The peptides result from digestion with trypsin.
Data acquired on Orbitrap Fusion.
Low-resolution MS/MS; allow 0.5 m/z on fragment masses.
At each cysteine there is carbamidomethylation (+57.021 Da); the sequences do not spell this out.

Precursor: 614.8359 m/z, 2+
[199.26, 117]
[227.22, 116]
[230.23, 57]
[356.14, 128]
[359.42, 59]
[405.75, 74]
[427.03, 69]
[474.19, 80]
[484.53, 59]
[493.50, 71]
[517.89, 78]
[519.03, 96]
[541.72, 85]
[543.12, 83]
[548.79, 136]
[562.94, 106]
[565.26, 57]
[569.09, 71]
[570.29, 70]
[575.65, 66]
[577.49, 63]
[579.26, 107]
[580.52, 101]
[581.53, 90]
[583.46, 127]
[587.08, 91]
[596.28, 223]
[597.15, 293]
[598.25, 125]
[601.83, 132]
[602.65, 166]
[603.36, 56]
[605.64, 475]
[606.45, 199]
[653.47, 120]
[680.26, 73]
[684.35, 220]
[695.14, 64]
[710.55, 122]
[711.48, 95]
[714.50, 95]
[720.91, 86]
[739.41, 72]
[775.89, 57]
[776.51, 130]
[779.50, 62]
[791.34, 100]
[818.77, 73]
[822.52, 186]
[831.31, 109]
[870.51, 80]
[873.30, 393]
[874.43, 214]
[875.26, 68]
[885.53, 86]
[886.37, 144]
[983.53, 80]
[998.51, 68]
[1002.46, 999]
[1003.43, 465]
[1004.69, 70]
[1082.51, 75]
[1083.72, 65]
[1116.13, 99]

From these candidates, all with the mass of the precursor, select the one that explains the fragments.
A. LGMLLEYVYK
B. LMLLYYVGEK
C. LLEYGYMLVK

Choice C, LLEYGYMLVK. Count of matched b and y ions: 1 for A, 1 for B and 12 for C.

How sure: 0.99
What each peak is: 199.26 = a2, 227.22 = b2, 356.14 = b3, 359.42 = y3, 605.64 = precursor-H2O^2+, 653.47 = y5, 710.55 = y6, 739.41 = b6, 870.51 = b7, 873.30 = y7, 874.43 = y7 iso1, 983.53 = b8, 1002.46 = y8, 1003.43 = y8 iso1, 1082.51 = b9